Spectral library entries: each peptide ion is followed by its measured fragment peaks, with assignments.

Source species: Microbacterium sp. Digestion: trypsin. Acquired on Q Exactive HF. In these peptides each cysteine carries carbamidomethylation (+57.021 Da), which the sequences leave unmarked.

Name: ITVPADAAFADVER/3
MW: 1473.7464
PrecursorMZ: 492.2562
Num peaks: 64
102.055 2 immonium E
103.055 5
110.072 6
112.087 2 immonium R-NH3
115.087 5
120.081 100 immonium F
129.102 2
130.065 6
136.076 4
141.066 2
141.102 7 PA-CO internal
142.110 5
142.123 3
147.113 1
158.093 4 y1-NH3
159.076 5 AD-CO internal
159.092 8
169.097 5 PA internal
169.134 1
171.113 1
173.129 4 TV-CO internal
175.119 25 y1
187.071 5 AD internal
187.107 2 DV-CO internal
187.145 7 a2
191.118 8 AF-CO internal
197.129 12 b2-H2O
199.107 1
201.123 3 TV internal
212.672 1
215.103 1 DV internal
215.139 5 b2
219.112 4 AF internal
258.109 2 ADA internal
284.124 18 PAD internal
287.135 3 y2-NH3
296.197 5 b3-H2O
302.524 1
303.178 3
304.161 4 y2
355.160 8 PADA internal
375.236 7
403.230 16 y3
426.195 6 PADAA internal
432.260 6
446.276 7
447.272 3
517.309 6
518.251 18 y4
579.332 2
589.294 23 y5
597.326 2 b6
632.332 8
650.346 2 b7-H2O
656.409 2
668.359 2 b7
671.213 2
736.366 16 y6
742.256 1
743.254 3
807.406 7 y7
878.439 1 y8
993.465 4 y9
1064.494 3 y10
How sure: 99%

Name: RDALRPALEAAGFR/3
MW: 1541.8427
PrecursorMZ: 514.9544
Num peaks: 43
110.072 23
112.087 25 immonium R-NH3
115.087 30
116.071 9
120.081 84 immonium F
129.066 12
129.102 76
130.087 8
136.076 11
158.093 37 y1-NH3
173.093 8
175.119 99 y1
185.164 7
197.129 33
201.088 9
201.123 6
213.676 7
215.139 100
225.124 29
243.133 8
249.124 11
257.790 7
272.136 10 b2
272.172 37
306.684 7 b5++
353.218 21
379.207 7 y3
380.195 9
401.214 91
521.283 26 y5
584.348 12
595.337 22 b5-NH3
603.331 9
623.325 8
629.328 22
630.326 39
650.327 10 y6
651.322 9
653.323 10
763.414 22 y7
785.413 13
786.417 54
931.501 28 y9
How sure: 99%

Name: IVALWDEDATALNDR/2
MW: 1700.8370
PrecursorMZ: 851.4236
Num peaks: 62
117.103 3
120.081 15
129.066 2
129.102 4
130.066 3
136.076 2
140.038 2
141.103 7
157.134 9 AL-CO internal
159.092 34 immonium W
171.113 7 VA internal
175.119 39 y1
183.150 3
185.129 7 AL internal
185.165 70 a2
187.088 2
200.140 3 LN-CO internal
213.160 100 b2
213.237 3
228.135 17 LN internal
272.176 4 LW-CO internal
284.197 93 b3
285.089 3
290.147 4 y2
298.214 2
300.171 3 LW internal
302.114 7 WD internal
341.217 12
352.259 2
369.286 11 a4
371.207 4 ALW internal
387.161 2 y3-NH3
397.281 7 b4
400.232 16
403.166 2
404.189 10 y3
415.200 2 LWD internal
431.153 2 WDE internal
470.271 3
486.239 2
517.275 9 y4
583.353 2
588.313 12 y5
689.356 16 y6
760.396 27 y7
862.445 3
875.419 23 y8
986.452 3 y9-H2O
1004.467 28 y9
1074.593 7
1101.469 2 y10-H2O
1119.495 67 y10
1205.563 2
1262.618 12
1287.563 3 y11-H2O
1305.573 85 y11
1361.681 8
1365.734 3
1418.649 19 y12
1474.756 6
1489.705 27 y13
1564.812 3
How sure: 99%

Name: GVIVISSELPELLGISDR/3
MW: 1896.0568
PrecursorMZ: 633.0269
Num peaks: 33
143.118 4
157.098 22 b2
175.119 48 y1
185.165 23 VI-CO internal
199.108 13 PE-CO internal
199.181 6
201.125 4 IS internal
213.160 16 VI internal
217.082 6 SE internal
225.159 11
227.103 35 PE internal
270.181 65 b3
286.103 15 SSE-H2O internal
290.148 4 y2
302.522 5
304.115 14 SSE internal
340.188 23 ELP internal
341.255 6 a4
360.153 4 y3-NH3
369.250 30 b4
377.177 22 y3
417.196 12 ISSE internal
453.272 5 LPEL internal
490.263 18 y4
547.283 100 y5
660.366 33 y6
773.453 17 y7
902.488 11 y8
903.504 4
999.546 54 y9
1112.623 5 y10
1329.707 4
1416.728 4
How sure: 99%